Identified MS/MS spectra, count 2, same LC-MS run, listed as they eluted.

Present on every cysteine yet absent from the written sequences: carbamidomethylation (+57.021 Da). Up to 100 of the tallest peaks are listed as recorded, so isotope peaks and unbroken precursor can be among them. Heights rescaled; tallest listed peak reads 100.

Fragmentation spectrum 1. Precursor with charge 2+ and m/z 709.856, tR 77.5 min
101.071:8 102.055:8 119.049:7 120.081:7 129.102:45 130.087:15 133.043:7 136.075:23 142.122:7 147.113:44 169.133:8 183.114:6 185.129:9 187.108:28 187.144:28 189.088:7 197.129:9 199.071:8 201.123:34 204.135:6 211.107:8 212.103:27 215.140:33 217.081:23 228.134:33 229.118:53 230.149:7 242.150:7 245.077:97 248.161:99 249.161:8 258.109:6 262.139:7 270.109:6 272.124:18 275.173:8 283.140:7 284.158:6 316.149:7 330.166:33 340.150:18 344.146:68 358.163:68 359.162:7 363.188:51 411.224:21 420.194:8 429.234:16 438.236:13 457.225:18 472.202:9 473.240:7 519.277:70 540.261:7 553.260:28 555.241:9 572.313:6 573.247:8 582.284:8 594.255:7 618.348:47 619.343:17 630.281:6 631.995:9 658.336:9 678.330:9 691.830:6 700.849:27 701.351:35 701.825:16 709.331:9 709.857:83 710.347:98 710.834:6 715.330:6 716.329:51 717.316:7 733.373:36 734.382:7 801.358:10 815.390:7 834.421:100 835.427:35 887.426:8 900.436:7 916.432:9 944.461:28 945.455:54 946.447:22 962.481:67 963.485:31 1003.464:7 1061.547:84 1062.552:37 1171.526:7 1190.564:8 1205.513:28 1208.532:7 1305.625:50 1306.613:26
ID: IN[+0.9840]EVQTDVGVDTK (99%)
Measured neutral mass: 1417.697 Da | Order not shown by the fragments: G9-V10
Explained peaks:
* 147.11 = y1
* 248.16 = y2
* 363.19 = y3
* 519.28 = y5
* 618.35 = y6
* 733.37 = y7
* 834.42 = y8
* 962.48 = y9
* 1061.55 = y10
* 1305.63 = y12
* 229.12 = b2
* 358.16 = b3
* 457.23 = b4
* 801.36 = b7
* 900.44 = b8
* 129.10 = y1-H2O
* 130.09 = y1-NH3
* 230.15 = y2-H2O
* 944.46 = y9-H2O
* 945.46 = y9-NH3
* 211.11 = b2-H2O
* 340.15 = b3-H2O
* 201.12 = a2
* 330.17 = a3
* 429.23 = a4
* 700.85 = p-H2O^2
* 709.86 = p^2
* 189.09 = int(TD-CO)
* 199.07 = int(TD-H2O)
* 217.08 = int(TD)
* 228.13 = int(VQ)
* 245.08 = int(N[+0.9840]E)
* 272.12 = int(DVG)
* 316.15 = int(TDV)
* 344.15 = int(N[+0.9840]EV)
* 472.20 = int(N[+0.9840]EVQ)
* 101.07 = imm Q
* 102.06 = imm E
* 249.16 = y2+i
* 701.35 = p-H2O^2+i
* 734.38 = y7+i
* 835.43 = y8+i
* 963.49 = y9+i
* 1062.55 = y10+i

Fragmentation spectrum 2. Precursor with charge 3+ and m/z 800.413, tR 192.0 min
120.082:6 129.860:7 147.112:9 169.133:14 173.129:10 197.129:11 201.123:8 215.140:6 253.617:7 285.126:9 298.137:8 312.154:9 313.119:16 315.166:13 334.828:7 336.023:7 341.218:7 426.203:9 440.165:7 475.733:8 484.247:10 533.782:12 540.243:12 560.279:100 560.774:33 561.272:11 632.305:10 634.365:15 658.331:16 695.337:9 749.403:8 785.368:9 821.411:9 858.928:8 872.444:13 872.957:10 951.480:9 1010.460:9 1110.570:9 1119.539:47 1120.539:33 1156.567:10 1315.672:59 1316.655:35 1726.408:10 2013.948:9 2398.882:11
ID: QSVANGVEISVPVPSDADSPRFK (90%)
Measured neutral mass: 2398.217 Da | Order not shown by the fragments: Q1-V3, A4-V7, I9-V11, P12-V13, P14-A17, S19-F22
Explained peaks:
* 147.11 = y1
* 634.37 = y5
* 749.40 = y6
* 1119.54 = y10
* 560.28 = y10^2
* 1315.67 = y12
* 658.33 = y12^2
* 872.44 = y16^2
* 315.17 = b3
* 785.37 = b8
* 298.14 = b3-NH3
* 540.24 = b6-NH3
* 169.13 = int(VP-CO)
* 173.13 = int(IS-CO)
* 197.13 = int(VP)
* 201.12 = int(IS)
* 120.08 = imm F
* 1120.54 = y10+i

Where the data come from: This sample is of Homo sapiens origin. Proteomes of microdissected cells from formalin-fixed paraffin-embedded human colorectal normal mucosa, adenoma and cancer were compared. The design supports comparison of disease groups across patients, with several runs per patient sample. The proteins underwent trypsin digestion. Fragmentation was carried out by HCD.